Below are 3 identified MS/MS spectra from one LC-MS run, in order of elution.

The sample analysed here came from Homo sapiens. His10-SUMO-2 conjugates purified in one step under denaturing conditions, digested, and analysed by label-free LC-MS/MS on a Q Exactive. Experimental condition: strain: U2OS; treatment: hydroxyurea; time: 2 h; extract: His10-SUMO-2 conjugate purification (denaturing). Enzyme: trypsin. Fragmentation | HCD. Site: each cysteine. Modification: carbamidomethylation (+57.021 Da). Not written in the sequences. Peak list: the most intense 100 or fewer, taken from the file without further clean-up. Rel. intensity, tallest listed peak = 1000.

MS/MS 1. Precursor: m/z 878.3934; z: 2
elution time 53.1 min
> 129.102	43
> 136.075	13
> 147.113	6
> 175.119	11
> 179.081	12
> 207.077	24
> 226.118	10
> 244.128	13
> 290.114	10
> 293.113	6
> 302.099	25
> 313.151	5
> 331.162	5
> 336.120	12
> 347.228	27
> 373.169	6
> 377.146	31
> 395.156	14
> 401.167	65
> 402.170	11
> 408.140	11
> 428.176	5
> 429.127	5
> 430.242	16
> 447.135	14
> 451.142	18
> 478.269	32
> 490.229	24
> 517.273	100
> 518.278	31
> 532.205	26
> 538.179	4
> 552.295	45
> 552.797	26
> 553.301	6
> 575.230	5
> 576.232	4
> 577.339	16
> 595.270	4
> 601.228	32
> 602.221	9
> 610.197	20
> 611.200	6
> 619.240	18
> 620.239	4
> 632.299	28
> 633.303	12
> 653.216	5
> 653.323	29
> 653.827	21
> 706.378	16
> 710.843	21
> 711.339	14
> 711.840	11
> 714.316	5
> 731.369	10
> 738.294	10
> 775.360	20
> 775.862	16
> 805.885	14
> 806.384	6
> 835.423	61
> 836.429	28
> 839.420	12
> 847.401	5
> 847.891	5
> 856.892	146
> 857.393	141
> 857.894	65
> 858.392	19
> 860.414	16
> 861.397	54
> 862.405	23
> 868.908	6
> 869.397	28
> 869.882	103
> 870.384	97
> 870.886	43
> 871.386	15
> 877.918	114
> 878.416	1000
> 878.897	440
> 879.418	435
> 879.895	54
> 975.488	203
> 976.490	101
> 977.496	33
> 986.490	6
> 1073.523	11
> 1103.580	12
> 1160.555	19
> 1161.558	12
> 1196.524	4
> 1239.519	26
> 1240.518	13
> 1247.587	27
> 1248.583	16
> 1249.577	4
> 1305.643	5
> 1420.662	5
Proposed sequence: (+43.01)-YEDSDKPFVDSPASR
Estimated confidence: firm, 99%
Modifications: carbamylation on the N-terminus
Cleavages seen: 11 of 14
Taxon: Homo sapiens
Peak identities:
m/z 175.119: y1
m/z 430.242: y4
m/z 517.273: y5
m/z 632.299: y6
m/z 731.369: y7
m/z 975.488: y9
m/z 1103.580: y10
m/z 552.295: y10++
m/z 1305.643: y12
m/z 653.323: y12++
m/z 1420.662: y13
m/z 710.843: y13++
m/z 775.360: y14++
m/z 207.077: b1
m/z 336.120: b2
m/z 451.142: b3
m/z 538.179: b4
m/z 1239.519: b10
m/z 179.081: a1
m/z 869.397: precursor-H2O++
m/z 869.882: precursor-NH3++
m/z 244.128: int DK
m/z 313.151: int SDK-H2O
m/z 331.162: int SDK
m/z 447.135: int EDSD
m/z 136.075: immonium Y
m/z 518.278: y5 isotope
m/z 552.797: y10++ isotope
m/z 553.301: y10++ 2nd isotope
m/z 633.303: y6 isotope
m/z 653.827: y12++ isotope
m/z 711.339: y13++ isotope
m/z 711.840: y13++ 2nd isotope
m/z 775.862: y14++ isotope
m/z 870.384: precursor-NH3++ isotope
m/z 870.886: precursor-NH3++ 2nd isotope
m/z 871.386: precursor-NH3++ 3rd isotope
m/z 976.490: y9 isotope
m/z 977.496: y9 2nd isotope
m/z 1240.518: b10 isotope

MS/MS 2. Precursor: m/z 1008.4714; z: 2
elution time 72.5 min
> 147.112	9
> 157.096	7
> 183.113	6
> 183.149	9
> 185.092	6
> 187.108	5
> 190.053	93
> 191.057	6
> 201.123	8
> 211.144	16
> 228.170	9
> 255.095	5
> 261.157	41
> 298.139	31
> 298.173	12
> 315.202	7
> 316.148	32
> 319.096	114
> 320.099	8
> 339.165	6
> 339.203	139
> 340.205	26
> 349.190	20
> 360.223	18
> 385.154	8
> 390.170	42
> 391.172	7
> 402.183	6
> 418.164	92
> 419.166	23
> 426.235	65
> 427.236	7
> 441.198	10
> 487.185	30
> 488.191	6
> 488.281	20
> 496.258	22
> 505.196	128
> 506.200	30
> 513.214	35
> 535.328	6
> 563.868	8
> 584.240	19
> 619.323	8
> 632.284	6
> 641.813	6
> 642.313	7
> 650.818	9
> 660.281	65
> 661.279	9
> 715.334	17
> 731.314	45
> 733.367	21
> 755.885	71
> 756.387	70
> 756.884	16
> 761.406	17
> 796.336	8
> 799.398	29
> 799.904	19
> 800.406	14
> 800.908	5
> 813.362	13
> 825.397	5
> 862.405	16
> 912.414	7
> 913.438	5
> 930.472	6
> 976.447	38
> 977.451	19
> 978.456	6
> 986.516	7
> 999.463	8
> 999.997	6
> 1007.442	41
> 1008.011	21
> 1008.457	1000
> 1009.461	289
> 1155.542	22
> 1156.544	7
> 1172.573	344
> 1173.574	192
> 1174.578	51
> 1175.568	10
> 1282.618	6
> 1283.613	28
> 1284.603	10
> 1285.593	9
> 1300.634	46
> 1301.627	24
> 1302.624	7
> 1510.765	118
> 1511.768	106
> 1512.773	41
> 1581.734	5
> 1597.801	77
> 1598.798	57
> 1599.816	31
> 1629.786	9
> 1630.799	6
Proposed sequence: (+43.01)-M(+15.99)EVSPLQPVNENMQVNK
Estimated confidence: good, 90%
Modifications: carbamylation on the N-terminus and oxidation on M1
Cleavages seen: 12 of 16
Taxon: Homo sapiens
Peak identities:
m/z 147.112: y1
m/z 261.157: y2
m/z 360.223: y3
m/z 488.281: y4
m/z 619.323: y5
m/z 733.367: y6
m/z 862.405: y7
m/z 976.447: y8
m/z 1172.573: y10
m/z 1300.634: y11
m/z 650.818: y11++
m/z 1510.765: y13
m/z 755.885: y13++
m/z 1597.801: y14
m/z 799.398: y14++
m/z 1155.542: y10-NH3
m/z 1282.618: y11-H2O
m/z 641.813: y11-H2O++
m/z 642.313: y11-NH3++
m/z 999.463: precursor-H2O++
m/z 157.096: int SP-CO
m/z 183.149: int PL-CO
m/z 185.092: int SP
m/z 187.108: int VS
m/z 211.144: int PL
m/z 298.139: int EVS-H2O
m/z 298.173: int SPL
m/z 316.148: int EVS
m/z 339.203: int PLQ
m/z 426.235: int SPLQ
m/z 340.205: int PLQ isotope
m/z 427.236: int SPLQ isotope
m/z 756.387: y13++ isotope
m/z 756.884: y13++ 2nd isotope
m/z 799.904: y14++ isotope
m/z 800.406: y14++ 2nd isotope
m/z 800.908: y14++ 3rd isotope
m/z 977.451: y8 isotope
m/z 978.456: y8 2nd isotope
m/z 1156.544: y10-NH3 isotope
m/z 1173.574: y10 isotope
m/z 1174.578: y10 2nd isotope
m/z 1301.627: y11 isotope
m/z 1302.624: y11 2nd isotope
m/z 1511.768: y13 isotope
m/z 1512.773: y13 2nd isotope
m/z 1598.798: y14 isotope

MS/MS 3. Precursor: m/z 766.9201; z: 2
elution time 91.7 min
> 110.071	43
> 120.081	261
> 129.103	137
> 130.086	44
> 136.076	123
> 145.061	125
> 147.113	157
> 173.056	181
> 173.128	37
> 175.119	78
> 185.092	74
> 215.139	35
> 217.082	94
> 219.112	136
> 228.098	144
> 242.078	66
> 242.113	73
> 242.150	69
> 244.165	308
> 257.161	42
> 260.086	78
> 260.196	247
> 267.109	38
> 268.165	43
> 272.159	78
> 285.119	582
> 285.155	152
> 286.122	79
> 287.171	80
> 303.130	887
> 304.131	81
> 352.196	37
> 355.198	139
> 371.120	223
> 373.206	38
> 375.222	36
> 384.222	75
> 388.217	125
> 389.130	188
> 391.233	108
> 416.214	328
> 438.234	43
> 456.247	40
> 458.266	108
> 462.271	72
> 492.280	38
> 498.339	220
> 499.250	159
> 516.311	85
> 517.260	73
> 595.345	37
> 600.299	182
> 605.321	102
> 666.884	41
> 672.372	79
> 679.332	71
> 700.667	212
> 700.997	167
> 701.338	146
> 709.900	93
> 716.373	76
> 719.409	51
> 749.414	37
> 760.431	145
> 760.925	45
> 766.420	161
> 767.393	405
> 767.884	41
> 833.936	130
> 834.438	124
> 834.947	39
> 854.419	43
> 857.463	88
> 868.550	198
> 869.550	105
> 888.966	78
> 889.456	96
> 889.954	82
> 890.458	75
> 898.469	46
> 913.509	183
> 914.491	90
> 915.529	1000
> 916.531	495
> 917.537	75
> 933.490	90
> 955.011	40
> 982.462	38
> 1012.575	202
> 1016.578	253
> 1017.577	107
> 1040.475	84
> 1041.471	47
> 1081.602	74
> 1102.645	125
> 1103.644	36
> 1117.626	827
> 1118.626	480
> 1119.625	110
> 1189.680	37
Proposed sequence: (+43.01)-TTGITTPVASVAFPK
Estimated confidence: firm, 99%
Modifications: carbamylation on the N-terminus
Cleavages seen: 10 of 14
Taxon: Homo sapiens
Peak identities:
m/z 147.113: y1
m/z 244.165: y2
m/z 391.233: y3
m/z 462.271: y4
m/z 719.409: y7
m/z 915.529: y9
m/z 458.266: y9++
m/z 1016.578: y10
m/z 1117.626: y11
m/z 145.061: b1
m/z 303.130: b3
m/z 416.214: b4
m/z 517.260: b5
m/z 129.103: y1-H2O
m/z 130.086: y1-NH3
m/z 228.098: b2-H2O
m/z 285.119: b3-H2O
m/z 499.250: b5-H2O
m/z 600.299: b6-H2O
m/z 388.217: a4
m/z 215.139: int IT
m/z 219.112: int AF
m/z 268.165: int PVA
m/z 272.159: int TGI
m/z 355.198: int PVAS
m/z 373.206: int TGIT
m/z 120.081: immonium F
m/z 286.122: b3-H2O isotope
m/z 304.131: b3 isotope
m/z 916.531: y9 isotope
m/z 917.537: y9 2nd isotope
m/z 1017.577: y10 isotope
m/z 1118.626: y11 isotope
m/z 1119.625: y11 2nd isotope